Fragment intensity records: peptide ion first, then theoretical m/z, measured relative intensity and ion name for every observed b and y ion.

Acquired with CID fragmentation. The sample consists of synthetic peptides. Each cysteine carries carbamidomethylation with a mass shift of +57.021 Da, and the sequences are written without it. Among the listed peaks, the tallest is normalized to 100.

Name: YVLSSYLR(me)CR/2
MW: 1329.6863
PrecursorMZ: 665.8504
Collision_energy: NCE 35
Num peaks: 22
263.139 100 b2
335.150 45 y2
376.223 17 b3
391.211 11 y5^2
434.727 34 y6^2
463.255 17 b4
478.243 32 y7^2
498.779 18 b8^2
505.266 15 y3
534.785 95 y8^2
550.287 16 b5
578.795 9 b9^2
584.319 32 y9^2
618.350 15 y4
713.350 12 b6
781.414 13 y5
826.435 11 b7
868.446 21 y6
955.478 28 y7
996.551 32 b8
1068.562 22 y8
1156.582 43 b9

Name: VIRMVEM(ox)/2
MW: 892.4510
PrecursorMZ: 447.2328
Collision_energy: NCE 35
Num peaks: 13
166.053 63 y1
213.160 25 b2
295.096 24 y2
364.710 8 b6^2
369.261 14 b3
394.164 6 y3
397.699 6 y6^2
500.301 8 b4
525.205 12 y4
599.370 73 b5
681.306 76 y5
728.412 100 b6
794.390 6 y6

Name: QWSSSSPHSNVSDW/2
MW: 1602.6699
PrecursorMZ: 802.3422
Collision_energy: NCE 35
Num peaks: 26
320.124 17 y2
407.156 17 y3
489.209 17 b4
506.225 12 y4
514.725 17 y9^2
558.241 29 y10^2
599.268 21 b11^2
601.757 42 y11^2
642.784 25 b12^2
645.273 25 y12^2
663.273 25 b6
700.297 100 b13^2
707.299 29 y6
738.313 17 y13^2
760.326 12 b7
844.358 8 y7
897.385 17 b8
941.411 75 y8
1028.443 42 y9
1098.460 17 b10
1115.475 25 y10
1197.528 12 b11
1202.507 38 y11
1284.560 8 b12
1289.539 17 y12
1399.587 8 b13

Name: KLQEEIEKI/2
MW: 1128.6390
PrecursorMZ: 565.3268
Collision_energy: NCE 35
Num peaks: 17
242.186 5 b2
260.197 16 y2
370.245 5 b3
371.211 11 b6^2
389.239 8 y3
435.732 1 b7^2
499.287 12 b4
501.279 3 y8^2
502.324 10 y4
628.330 11 b5
631.366 8 y5
741.414 33 b6
760.409 9 y6
870.457 100 b7
888.467 21 y7
998.552 15 b8
1001.551 25 y8

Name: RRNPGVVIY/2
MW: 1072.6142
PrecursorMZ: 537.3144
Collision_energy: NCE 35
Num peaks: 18
182.081 13 y1
262.656 2 b4^2
291.167 7 b5^2
295.165 19 y2
313.210 8 b2
340.701 22 b6^2
390.235 73 b7^2
394.234 2 y3
427.252 21 b3
446.777 100 b8^2
524.305 1 b4
581.327 2 b5
647.376 22 y6
680.395 6 b6
761.419 5 y7
779.464 12 b7
892.548 7 b8
917.520 3 y8

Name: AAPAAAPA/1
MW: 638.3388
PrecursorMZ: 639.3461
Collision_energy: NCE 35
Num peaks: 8
240.134 11 b3
258.145 24 y3
311.171 12 b4
329.182 6 y4
382.208 100 b5
453.246 4 b6
497.272 87 y6
550.298 15 b7

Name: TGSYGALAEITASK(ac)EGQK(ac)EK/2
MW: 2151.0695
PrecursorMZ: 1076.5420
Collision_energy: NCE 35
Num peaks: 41
446.261 20 y3
466.193 1 b5
537.230 3 b6
574.320 5 y4
631.341 38 y5
650.314 10 b7
696.854 2 b14^2
716.370 2 y12^2
721.352 9 b8
760.384 40 y6
761.375 20 b15^2
789.886 1 b16^2
808.430 1 y14^2
843.949 2 y15^2
850.394 20 b9
853.915 3 b17^2
872.460 6 y16^2
930.489 37 y7
938.968 7 b18^2
953.991 9 y17^2
963.478 35 b10
997.508 6 y18^2
1003.489 8 b19^2
1017.521 100 y8
1026.018 5 y19^2
1064.526 15 b11
1088.558 51 y9
1135.563 15 b12
1189.606 98 y10
1222.595 11 b13
1302.690 43 y11
1392.701 7 b14
1431.733 51 y12
1502.770 37 y13
1521.743 16 b15
1578.765 10 b16
1615.854 16 y14
1686.891 2 y15
1706.823 12 b17
1743.912 2 y16
1876.929 8 b18

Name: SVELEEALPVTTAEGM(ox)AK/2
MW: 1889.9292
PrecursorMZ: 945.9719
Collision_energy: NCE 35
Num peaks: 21
551.249 2 y5
558.277 2 b5
622.286 2 y6
687.320 2 b6
723.334 3 y7
758.357 9 b7
788.400 2 y15^2
824.382 8 y8
852.922 3 y16^2
871.441 20 b8
902.456 7 y17^2
923.450 9 y9
1020.503 100 y10
1067.562 4 b10
1133.587 16 y11
1168.610 1 b11
1204.624 6 y12
1269.657 1 b12
1333.667 3 y13
1462.709 2 y14
1469.737 1 b14

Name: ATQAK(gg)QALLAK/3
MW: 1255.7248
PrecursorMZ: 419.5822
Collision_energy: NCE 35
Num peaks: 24
147.113 7 y1
166.121 1 y3^2
173.092 19 b2
218.150 7 y2
222.663 2 y4^2
258.181 9 y5^2
301.151 8 b3
307.666 18 b5^2
322.211 15 y6^2
331.234 24 y3
372.188 27 b4
407.214 91 b7^2
443.279 24 y7^2
444.318 54 y4
463.756 7 b8^2
478.798 59 y8^2
515.355 100 y5
520.298 10 b9^2
542.827 62 y9^2
555.817 9 b10^2
593.351 22 y10^2
614.326 6 b5
643.414 31 y6
813.421 2 b7

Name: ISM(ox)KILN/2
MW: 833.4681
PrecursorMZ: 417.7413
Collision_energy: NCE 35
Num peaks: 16
133.061 30 y1
201.123 42 b2
244.166 2 y4^2
246.145 19 y2
295.173 5 b5^2
317.683 12 y5^2
348.159 5 b3
351.715 21 b6^2
359.229 5 y3
361.199 48 y6^2
476.254 11 b4
487.324 24 y4
589.338 26 b5
634.359 100 y5
702.422 91 b6
721.391 99 y6